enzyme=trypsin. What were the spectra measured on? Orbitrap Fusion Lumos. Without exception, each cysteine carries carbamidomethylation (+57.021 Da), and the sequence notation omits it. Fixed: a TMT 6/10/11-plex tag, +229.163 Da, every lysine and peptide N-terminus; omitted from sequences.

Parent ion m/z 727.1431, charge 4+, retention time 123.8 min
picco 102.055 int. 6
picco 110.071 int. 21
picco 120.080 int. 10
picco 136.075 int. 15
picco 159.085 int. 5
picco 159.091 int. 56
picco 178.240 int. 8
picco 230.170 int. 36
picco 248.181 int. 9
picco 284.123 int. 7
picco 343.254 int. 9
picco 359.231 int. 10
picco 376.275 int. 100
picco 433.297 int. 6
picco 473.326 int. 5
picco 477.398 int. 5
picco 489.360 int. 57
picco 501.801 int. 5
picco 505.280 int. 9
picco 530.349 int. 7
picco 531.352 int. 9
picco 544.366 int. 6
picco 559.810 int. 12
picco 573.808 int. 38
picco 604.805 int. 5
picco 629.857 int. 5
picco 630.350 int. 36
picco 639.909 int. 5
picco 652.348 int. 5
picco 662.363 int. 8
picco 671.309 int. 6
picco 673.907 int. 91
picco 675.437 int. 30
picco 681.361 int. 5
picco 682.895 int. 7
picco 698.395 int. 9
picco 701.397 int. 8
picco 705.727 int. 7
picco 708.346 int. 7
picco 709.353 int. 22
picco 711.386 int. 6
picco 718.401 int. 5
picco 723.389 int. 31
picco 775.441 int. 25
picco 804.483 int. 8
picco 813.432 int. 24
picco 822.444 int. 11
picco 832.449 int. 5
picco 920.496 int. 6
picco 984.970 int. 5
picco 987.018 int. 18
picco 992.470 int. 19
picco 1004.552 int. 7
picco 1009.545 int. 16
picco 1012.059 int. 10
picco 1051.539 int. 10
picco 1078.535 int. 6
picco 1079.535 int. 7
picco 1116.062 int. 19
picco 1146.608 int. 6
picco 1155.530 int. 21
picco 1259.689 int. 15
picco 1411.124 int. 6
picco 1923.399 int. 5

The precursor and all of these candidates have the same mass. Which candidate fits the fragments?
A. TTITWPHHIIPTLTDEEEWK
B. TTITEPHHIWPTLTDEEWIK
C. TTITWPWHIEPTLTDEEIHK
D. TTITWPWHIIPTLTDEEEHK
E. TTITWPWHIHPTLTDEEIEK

Option: B; peptide: TTITEPHHIWPTLTDEEWIK. How many b and y ions does each candidate match? 2 for A, 16 for B, 1 for C, 1 for D and 1 for E.

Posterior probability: 0.99
Explained peaks: 376.275 [y1] | 489.360 [y2] | 675.437 [y3] | 804.483 [y4] | 775.441 [b5] | 1009.545 [b7] | 505.280 [b7^2] | 1146.608 [b8] | 573.808 [b8^2] | 1259.689 [b9] | 630.350 [b9^2] | 723.389 [b10^2] | 822.444 [b12^2] | 987.018 [b15^2] | 1051.539 [b16^2] | 1116.062 [b17^2] | 813.432 [b12-H2O^2] | 920.496 [b14-H2O^2] | 102.055 [imm. E] | 110.071 [imm. H] | 159.091 [imm. W] | 230.170 [whole tag]